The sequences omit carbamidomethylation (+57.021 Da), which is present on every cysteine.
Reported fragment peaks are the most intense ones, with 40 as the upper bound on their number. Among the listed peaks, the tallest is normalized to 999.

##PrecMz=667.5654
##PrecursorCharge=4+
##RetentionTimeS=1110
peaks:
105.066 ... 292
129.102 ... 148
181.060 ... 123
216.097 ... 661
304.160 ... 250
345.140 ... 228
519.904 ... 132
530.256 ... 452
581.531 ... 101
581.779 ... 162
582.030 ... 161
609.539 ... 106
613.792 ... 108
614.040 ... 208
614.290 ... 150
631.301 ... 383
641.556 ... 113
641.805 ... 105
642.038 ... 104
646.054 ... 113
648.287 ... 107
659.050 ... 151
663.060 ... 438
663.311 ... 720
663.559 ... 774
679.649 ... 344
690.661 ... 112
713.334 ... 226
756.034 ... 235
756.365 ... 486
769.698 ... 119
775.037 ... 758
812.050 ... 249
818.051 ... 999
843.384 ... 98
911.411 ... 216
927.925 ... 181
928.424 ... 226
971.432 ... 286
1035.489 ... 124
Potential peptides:
- SQEGPVKSPAECREEHSKTPEER, probability 99%
Modifications: only the fixed ones
Elemental formula: C108H175N35O42S
Mass error: -1.1 ppm
Intensity explained: 83%
Protein: 182 kDa tankyrase-1-binding protein (TNKS1BP1, Q9C0C2)
Taxon: Homo sapiens
Observed mass: 2666.232 Da
Order not shown by the fragments: S1-Q2, P5-V6, P9-E11, C12-H16, S17-K18, P20-E21, E22-R23
Fragment assignments: y2 (304.160), y4 (530.256), y5 (631.301), y12^3 (519.904), y15^2 (927.925), y16^2 (971.432), y17^2 (1035.489), y17^3 (690.661), y19^3 (756.034), y20^3 (775.037), y20^4 (581.531), y21^3 (818.051), y21^4 (613.792), b2 (216.097), b3 (345.140), b16^2 (911.411), b18^3 (679.649), b19^3 (713.334), precursor-18^4 (663.060), precursor-17^4 (663.311), y20^4 13C (581.779), y20^4 13C2 (582.030), y21^4 13C (614.040), y21^4 13C2 (614.290), precursor-17^4 13C (663.559), y19^3 13C (756.365), y15^2 13C (928.424)

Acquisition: Source organism: Homo sapiens. Spectra were acquired by HCD fragmentation.